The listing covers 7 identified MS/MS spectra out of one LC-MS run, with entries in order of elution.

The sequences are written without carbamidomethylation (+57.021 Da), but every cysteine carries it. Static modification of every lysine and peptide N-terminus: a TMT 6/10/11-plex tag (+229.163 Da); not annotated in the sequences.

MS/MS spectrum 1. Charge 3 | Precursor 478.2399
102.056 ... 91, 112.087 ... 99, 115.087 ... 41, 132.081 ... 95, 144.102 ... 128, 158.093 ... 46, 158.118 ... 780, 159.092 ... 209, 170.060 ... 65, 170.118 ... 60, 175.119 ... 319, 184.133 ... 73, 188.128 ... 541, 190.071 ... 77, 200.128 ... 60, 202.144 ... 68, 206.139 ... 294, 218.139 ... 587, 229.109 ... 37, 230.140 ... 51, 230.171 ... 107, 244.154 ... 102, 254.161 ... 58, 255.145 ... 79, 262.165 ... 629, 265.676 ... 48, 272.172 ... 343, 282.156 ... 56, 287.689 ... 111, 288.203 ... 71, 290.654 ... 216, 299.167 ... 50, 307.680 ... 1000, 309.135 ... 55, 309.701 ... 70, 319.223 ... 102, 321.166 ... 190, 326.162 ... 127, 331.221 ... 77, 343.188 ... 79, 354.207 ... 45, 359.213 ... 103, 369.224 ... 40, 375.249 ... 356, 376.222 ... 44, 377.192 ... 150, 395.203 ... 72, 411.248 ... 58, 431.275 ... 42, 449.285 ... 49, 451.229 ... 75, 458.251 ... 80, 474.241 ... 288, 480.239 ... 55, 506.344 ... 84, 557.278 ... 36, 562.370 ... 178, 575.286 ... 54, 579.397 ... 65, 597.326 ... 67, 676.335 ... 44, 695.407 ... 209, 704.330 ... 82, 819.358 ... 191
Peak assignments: 175.12: y1, 272.17: y2, 307.68: y4++, 480.24: y7++, 359.21: b1, 474.24: b2, 575.29: b3, 704.33: b4, 819.36: b5, 158.09: y1-NH3, 254.16: y2-H2O, 255.15: y2-NH3, 411.25: y3-NH3, 597.33: y4-NH3, 299.17: y4-NH3++, 557.28: b3-H2O, 331.22: a1, 676.34: a4, 102.06: E immonium, 112.09: R-NH3 immonium, 159.09: W immonium, 230.17: tag ion
Assignment: EDTEDWRPR
P(correct): 99%
Other candidates: none in contention
Mass error: +2.3 ppm
Intensity explained: 35%

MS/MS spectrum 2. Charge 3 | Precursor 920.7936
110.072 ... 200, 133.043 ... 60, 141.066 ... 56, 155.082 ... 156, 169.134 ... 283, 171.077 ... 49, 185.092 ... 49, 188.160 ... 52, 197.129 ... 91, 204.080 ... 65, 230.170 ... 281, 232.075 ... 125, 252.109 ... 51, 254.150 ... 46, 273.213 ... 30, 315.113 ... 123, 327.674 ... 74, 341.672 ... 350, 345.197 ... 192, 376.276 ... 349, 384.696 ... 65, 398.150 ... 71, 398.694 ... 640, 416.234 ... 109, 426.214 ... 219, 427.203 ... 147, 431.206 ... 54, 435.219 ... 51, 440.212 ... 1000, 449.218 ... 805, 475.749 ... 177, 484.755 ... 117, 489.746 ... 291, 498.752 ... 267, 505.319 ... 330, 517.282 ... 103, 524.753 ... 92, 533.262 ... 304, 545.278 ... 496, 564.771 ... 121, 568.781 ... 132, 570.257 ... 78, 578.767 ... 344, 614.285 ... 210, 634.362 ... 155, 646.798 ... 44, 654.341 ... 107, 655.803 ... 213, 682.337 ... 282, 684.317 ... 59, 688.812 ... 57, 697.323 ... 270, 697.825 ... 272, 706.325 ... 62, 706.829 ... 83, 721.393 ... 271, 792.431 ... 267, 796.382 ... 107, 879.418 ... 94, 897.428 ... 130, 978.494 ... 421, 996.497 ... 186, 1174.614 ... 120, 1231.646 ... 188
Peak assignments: 376.28: y1, 505.32: y2, 634.36: y3, 721.39: y4, 792.43: y5, 978.49: y7, 489.75: y7++, 1174.61: y9, 1231.65: y10, 345.20: b1, 416.23: b2, 545.28: b3, 682.34: b4, 341.67: b4++, 796.38: b5, 398.69: b5++, 897.43: b6, 449.22: b6++, 996.50: b7, 498.75: b7++, 578.77: b8++, 614.29: b9++, 879.42: b6-H2O, 440.21: b6-H2O++, 570.26: b8-NH3++, 655.80: b10-H2O++, 706.33: b11-H2O++, 517.28: a3, 654.34: a4, 155.08: internal GP, 169.13: internal PV-CO, 197.13: internal PV, 204.08: internal CA-CO, 232.08: internal CA, 252.11: internal HN, 254.15: internal VGP, 110.07: H immonium, 133.04: C(cam) immonium, 230.17: tag ion, 706.83: b11-H2O++ M+1
Assignment: DAEHNTVCATTVGPVGEASEEK as its M+1 isotope
P(correct): 99%
Other candidates: none in contention
Intensity explained: 78%

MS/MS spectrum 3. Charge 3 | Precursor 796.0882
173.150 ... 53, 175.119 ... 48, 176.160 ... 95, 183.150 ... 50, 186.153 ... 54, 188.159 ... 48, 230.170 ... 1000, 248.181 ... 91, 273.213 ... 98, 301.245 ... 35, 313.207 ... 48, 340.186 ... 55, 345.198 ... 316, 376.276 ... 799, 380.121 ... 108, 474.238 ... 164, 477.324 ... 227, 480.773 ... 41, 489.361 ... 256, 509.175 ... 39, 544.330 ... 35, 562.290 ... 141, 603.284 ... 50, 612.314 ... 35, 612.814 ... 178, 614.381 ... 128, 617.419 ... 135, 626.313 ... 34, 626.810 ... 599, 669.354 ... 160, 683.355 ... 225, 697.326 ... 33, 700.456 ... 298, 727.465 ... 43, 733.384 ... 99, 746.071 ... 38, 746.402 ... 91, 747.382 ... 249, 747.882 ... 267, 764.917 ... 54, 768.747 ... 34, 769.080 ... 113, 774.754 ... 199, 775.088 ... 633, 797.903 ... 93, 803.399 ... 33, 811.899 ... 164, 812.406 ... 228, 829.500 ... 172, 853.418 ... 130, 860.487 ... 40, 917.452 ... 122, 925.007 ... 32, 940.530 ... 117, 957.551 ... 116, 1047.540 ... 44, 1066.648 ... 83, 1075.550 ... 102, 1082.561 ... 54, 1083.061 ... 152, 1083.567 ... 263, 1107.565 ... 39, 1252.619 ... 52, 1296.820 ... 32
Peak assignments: 376.28: y1, 489.36: y2, 617.42: y3, 345.20: b1, 474.24: b2, 603.28: b3, 480.77: b4++, 562.29: b5++, 1252.62: b6, 626.81: b6++, 683.36: b7++, 747.38: b8++, 811.90: b9++, 700.46: y4-CH4SO, 829.50: y5-CH4SO, 957.55: y6-CH4SO, 774.75: prec-CH4SO+++, 230.17: tag ion, 747.88: b8++ M+1, 812.41: b9++ M+1
Assignment: DEEKM[+31.9898]ELQEM[+15.9949]QLK
P(correct): 90%
Other candidates: none in contention
Mass error: +2.2 ppm
Intensity explained: 57%

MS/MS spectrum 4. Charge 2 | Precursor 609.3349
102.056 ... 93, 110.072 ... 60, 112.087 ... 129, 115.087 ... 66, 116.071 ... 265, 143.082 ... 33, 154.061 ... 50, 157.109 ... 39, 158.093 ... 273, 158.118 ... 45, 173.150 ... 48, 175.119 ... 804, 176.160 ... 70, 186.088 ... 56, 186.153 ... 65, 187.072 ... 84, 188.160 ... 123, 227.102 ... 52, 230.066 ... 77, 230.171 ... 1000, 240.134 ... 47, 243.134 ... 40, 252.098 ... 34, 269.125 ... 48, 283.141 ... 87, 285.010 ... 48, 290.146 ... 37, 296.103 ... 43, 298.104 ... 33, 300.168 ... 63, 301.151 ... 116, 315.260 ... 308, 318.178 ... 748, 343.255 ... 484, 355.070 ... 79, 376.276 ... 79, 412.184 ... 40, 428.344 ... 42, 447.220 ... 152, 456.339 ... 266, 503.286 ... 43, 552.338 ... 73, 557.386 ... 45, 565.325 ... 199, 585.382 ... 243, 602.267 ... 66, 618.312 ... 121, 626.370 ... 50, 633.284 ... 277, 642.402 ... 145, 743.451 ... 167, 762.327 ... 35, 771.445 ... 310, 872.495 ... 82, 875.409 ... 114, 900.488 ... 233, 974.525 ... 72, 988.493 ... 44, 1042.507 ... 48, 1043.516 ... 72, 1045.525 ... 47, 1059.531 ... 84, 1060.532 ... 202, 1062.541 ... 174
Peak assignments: 175.12: y1, 318.18: y2, 447.22: y3, 633.28: y5, 762.33: y6, 875.41: y7, 343.26: b1, 456.34: b2, 585.38: b3, 642.40: b4, 771.45: b5, 900.49: b6, 157.11: y1-H2O, 158.09: y1-NH3, 300.17: y2-H2O, 301.15: y2-NH3, 315.26: a1, 428.34: a2, 557.39: a3, 743.45: a5, 872.50: a6, 187.07: internal EG, 243.13: internal LE, 102.06: E immonium, 112.09: R-NH3 immonium, 230.17: tag ion
Assignment: LLEGEEE[+14.0157]R
P(correct): 90%
Other candidates: none in contention
Mass error: +4.1 ppm
Intensity explained: 69%

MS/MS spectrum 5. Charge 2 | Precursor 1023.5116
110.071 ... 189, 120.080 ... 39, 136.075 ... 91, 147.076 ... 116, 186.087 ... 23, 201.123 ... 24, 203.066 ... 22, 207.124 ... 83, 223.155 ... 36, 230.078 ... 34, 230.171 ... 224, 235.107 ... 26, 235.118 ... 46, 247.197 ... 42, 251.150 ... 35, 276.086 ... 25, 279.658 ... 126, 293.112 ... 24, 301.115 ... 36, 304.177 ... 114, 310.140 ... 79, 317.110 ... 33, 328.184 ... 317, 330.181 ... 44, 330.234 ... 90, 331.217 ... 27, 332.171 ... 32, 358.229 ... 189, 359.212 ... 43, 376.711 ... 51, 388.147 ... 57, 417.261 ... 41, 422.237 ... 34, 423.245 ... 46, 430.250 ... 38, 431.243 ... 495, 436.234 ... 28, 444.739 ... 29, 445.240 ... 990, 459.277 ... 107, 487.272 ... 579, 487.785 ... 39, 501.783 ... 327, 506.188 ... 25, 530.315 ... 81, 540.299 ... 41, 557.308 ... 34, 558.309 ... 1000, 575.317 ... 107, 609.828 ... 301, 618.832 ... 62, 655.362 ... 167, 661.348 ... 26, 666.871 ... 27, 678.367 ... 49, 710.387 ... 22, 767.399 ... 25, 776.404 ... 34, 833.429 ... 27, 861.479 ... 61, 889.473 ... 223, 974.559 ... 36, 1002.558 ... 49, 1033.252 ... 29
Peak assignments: 147.08: y1, 310.14: y2, 358.23: b1, 487.27: b2, 558.31: b3, 655.36: b4, 889.47: b6, 1002.56: b7, 575.32: b8++, 618.83: b9++, 776.40: b12++, 833.43: b13++, 293.11: y2-NH3, 540.30: b3-H2O, 609.83: b9-H2O++, 767.40: b12-H2O++, 330.23: a1, 459.28: a2, 530.32: a3, 861.48: a6, 974.56: a7, 186.09: internal NA, 201.12: internal SI, 203.07: internal SD, 207.12: internal PH-CO, 223.16: internal HI-CO, 230.08: internal DN, 235.11: internal FS, 235.12: internal PH, 251.15: internal HI, 301.12: internal DNA, 317.11: internal SDN, 332.17: internal PPH, 388.15: internal SDNA, 110.07: H immonium, 120.08: F immonium, 136.08: Y immonium, 230.17: tag ion
Assignment: QEAPPHIFSISDNAYQ
P(correct): 99%
Other candidates: none in contention
Mass error: +1.4 ppm
Intensity explained: 59%

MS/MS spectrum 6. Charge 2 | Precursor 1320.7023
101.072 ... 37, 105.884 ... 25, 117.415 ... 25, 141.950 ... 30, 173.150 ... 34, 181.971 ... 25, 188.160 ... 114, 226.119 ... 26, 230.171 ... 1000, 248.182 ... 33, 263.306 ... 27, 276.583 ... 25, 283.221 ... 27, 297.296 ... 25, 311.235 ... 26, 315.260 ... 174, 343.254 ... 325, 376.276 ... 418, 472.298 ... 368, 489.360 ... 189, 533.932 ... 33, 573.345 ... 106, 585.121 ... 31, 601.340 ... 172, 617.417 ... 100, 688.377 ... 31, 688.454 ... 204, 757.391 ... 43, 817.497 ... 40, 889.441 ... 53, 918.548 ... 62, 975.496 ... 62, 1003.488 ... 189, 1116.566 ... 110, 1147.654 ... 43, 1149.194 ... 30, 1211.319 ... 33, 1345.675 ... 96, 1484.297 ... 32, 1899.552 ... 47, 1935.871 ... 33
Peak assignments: 376.28: y1, 489.36: y2, 617.42: y3, 688.45: y4, 817.50: y5, 918.55: y6, 1147.65: y8, 343.25: b1, 472.30: b2, 601.34: b3, 688.38: b4, 889.44: b6, 1003.49: b7, 1116.57: b8, 1345.68: b10, 757.39: b5-H2O, 315.26: a1, 573.35: a3, 975.50: a7, 101.07: Q immonium, 230.17: tag ion
Assignment: LEESSNNLTQFQTTEAQLK as its M+1 isotope
P(correct): 99%
Other candidates: none in contention
Intensity explained: 85%

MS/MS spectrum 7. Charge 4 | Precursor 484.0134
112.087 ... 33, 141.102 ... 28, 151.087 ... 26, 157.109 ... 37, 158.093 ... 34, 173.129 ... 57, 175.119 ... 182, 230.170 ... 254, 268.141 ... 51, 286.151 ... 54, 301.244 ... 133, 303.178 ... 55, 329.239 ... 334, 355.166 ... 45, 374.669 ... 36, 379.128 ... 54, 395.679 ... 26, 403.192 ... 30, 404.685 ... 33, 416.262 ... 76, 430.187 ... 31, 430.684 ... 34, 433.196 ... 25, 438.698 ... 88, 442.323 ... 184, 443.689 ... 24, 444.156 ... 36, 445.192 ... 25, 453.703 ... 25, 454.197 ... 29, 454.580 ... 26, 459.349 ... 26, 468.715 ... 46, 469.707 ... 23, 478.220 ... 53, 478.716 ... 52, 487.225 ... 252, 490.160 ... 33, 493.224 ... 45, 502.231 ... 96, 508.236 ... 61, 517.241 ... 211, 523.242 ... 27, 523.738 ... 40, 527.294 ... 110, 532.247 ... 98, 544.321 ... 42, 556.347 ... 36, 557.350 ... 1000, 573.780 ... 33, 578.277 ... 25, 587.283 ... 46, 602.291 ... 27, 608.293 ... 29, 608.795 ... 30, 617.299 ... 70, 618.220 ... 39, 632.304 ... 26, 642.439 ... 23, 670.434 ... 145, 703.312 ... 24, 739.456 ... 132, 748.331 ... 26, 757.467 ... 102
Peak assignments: 175.12: y1, 303.18: y2, 416.26: y3, 544.32: y4, 404.69: y6++, 532.25: y9++, 632.30: y11++, 329.24: b1, 442.32: b2, 557.35: b3, 670.43: b4, 757.47: b5, 157.11: y1-H2O, 158.09: y1-NH3, 286.15: y2-NH3, 527.29: y4-NH3, 395.68: y6-H2O++, 523.24: y9-H2O++, 523.74: y9-NH3++, 739.46: b5-H2O, 301.24: a1, 642.44: a4, 112.09: R-NH3 immonium, 230.17: tag ion
Assignment: VLDISIPASPEQIQR plus a calcium ion in place of two protons (+37.947 Da), site not determined
P(correct): 90%
Other candidates: none in contention

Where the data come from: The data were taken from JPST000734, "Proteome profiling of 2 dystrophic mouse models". organism=Mus musculus. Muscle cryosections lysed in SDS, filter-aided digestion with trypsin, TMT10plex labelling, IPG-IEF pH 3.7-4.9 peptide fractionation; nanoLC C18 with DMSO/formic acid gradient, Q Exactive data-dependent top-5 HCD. Sample conditions: strain: C57BL/6 background; material: tibialis anterior muscle; health: mixed: healthy and Duchenne muscular dystrophy models; time: 80 weeks of age; multiplexed genotypes: wild type, mdx, mdx52 (3 mice each); fraction: IEF fraction 32. The protease here was trypsin. Acquisition: HCD on Q Exactive.